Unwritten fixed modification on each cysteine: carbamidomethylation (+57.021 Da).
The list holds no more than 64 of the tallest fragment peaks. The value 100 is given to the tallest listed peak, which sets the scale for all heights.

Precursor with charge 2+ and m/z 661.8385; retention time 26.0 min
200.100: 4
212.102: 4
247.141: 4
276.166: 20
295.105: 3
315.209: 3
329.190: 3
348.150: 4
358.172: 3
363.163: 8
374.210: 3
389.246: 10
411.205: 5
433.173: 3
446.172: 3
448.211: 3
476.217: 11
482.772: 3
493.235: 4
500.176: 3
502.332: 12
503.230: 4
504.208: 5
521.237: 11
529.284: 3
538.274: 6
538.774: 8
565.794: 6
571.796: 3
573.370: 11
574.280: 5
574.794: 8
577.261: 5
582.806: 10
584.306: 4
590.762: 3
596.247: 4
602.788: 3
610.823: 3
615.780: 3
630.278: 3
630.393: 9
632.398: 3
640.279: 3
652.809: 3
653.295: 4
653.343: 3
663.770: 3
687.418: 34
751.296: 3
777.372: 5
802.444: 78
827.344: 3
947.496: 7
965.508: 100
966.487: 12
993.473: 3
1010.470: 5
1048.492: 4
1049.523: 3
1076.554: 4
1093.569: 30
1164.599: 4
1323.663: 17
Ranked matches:
1. SAAQYDGGALITR | 99%
Mods: none; Mass error: -0.1 ppm; Intensity explained: 65%; Bond coverage: 10 of 12; Protein's organism: Caulobacter vibrioides; Cleavage: one end was not made by the enzyme; Residues whose order the peaks leave open: S1-A2, T12-R13
Ions assigned: b3-H2O 212.102 | y2 276.166 | b4 358.172 | y3 389.246 | y4 502.332 | b5-H2O 503.230 | b5-NH3 504.208 | b5 521.237 | y10-H2O++ 538.274 | y10-NH3++ 538.774 | y5 573.370 | y11++ 582.806 | y6 630.393 | y7 687.418 | y8 802.444 | y9-H2O 947.496 | y9 965.508 | y10-NH3 1076.554 | y10 1093.569 | y11 1164.599

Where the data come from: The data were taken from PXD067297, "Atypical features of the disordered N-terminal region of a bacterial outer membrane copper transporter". This one is from Caulobacter vibrioides NA1000. The protease here was trypsin. Acquisition was done on timsTOF Pro.